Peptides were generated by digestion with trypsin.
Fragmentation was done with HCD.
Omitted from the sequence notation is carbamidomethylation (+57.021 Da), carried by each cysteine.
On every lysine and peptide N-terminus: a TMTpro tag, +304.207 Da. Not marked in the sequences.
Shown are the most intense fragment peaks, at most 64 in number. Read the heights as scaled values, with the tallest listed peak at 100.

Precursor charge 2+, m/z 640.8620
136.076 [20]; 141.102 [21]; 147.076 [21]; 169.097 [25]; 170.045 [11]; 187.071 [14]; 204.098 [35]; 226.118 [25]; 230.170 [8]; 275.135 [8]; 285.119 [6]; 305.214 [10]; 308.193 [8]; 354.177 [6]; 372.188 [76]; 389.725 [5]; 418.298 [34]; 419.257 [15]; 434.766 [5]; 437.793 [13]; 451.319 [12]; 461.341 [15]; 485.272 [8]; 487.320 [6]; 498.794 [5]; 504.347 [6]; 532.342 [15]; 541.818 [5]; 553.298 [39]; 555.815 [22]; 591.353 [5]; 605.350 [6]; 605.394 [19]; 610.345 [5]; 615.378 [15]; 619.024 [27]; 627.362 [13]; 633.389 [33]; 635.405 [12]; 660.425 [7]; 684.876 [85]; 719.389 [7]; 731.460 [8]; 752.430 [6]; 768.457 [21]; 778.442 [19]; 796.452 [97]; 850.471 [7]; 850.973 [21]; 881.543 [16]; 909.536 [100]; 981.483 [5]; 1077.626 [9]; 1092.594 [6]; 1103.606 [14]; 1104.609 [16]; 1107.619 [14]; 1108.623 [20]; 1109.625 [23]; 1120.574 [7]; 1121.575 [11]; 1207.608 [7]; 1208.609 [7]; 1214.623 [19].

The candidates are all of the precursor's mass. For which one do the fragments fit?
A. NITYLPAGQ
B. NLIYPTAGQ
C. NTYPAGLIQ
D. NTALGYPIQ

NITYLPAGQ, option A.

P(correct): 0.99
What each peak is: 909.536: b5 | 796.452: b4 | 372.188: y4 | 204.098: y2 | 633.389: b3 | 169.097: internal PA | 226.118: internal PAG | 147.076: y1 | 141.102: internal PA-CO | 768.457: a4 | 136.076: Y immonium | 605.394: a3 | 778.442: b4-H2O | 881.543: a5 | 615.378: b3-H2O | 532.342: b2 | 419.257: b1 | 187.071: y2-NH3 | 305.214: tag ion | 1077.626: b7 | 275.135: y3 | 485.272: y5 | 504.347: a2 | 354.177: y4-H2O